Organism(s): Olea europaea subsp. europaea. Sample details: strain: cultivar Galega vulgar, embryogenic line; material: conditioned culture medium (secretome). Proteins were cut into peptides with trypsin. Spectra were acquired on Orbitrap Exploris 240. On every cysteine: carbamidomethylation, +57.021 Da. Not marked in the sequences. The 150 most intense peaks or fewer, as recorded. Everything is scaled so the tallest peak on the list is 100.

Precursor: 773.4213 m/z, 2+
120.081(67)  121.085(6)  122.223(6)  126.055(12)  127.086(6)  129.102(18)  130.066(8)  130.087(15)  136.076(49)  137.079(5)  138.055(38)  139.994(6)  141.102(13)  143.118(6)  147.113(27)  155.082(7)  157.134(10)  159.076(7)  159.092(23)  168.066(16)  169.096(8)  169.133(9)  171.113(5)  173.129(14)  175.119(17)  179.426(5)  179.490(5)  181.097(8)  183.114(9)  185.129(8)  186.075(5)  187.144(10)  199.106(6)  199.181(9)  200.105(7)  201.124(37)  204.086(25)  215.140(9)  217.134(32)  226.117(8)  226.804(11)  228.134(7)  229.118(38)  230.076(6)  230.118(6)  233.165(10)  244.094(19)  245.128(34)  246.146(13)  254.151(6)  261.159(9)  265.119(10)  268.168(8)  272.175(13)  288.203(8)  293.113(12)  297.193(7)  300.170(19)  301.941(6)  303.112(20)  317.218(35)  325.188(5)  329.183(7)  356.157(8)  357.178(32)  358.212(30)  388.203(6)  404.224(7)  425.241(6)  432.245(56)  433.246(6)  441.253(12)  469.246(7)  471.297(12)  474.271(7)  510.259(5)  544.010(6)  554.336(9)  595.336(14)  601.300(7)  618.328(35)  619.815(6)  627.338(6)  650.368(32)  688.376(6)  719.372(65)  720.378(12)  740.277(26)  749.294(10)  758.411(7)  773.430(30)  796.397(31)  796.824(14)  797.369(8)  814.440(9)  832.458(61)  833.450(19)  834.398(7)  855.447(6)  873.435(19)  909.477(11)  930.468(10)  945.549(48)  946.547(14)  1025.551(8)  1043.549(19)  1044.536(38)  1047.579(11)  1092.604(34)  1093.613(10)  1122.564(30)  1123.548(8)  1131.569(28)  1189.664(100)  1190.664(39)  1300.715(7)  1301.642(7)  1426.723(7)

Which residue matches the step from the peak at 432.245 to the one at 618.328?
Gap 186.083: tryptophan (W), residue mass 186.079.

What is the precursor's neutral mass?
First m/z − 1.00728, then × 2: 1544.828 Da.

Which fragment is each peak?
147.113 = y1 +K; 317.218 = y3 +GI; 432.245 = y4 +N(+0.98); 618.328 = y5 +W; 719.372 = y6 +T; 832.458 = y7 +L; 945.549 = y8 +L; 1092.604 = y9 +F; 1189.664 = y10 +P; 595.336 = y10++; 229.118 = b2 +LD; 357.178 = b3 +Q; 601.300 = b5 +PF; 129.102 = y1-H2O; 130.087 = y1-NH3; 814.440 = y7-H2O; 650.368 = y11-H2O++; 201.124 = a2; 329.183 = a3; 143.118 = int. GI-CO; 171.113 = int. GI; 187.144 = int. LT-CO; 215.140 = int. LT; 217.134 = int. PF-CO; 226.117 = int. QP; 233.165 = int. FL-CO; 244.094 = int. DQ; 245.128 = int. PF; 261.159 = int. FL; 358.212 = int. PFL; 471.297 = int. PFLL; 120.081 = immonium F; 159.092 = immonium W; 121.085 = immonium F 13C; 230.118 = b2 13C; 433.246 = y4 13C; 720.378 = y6 13C; 946.547 = y8 13C; 1093.613 = y9 13C; 1190.664 = y10 13C

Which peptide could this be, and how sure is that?
LDQPFLLTWN(+0.98)GIK
Certainty: 99%

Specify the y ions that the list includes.
y1, y3, y4, y5, y6, y7, y8, y9 and y10.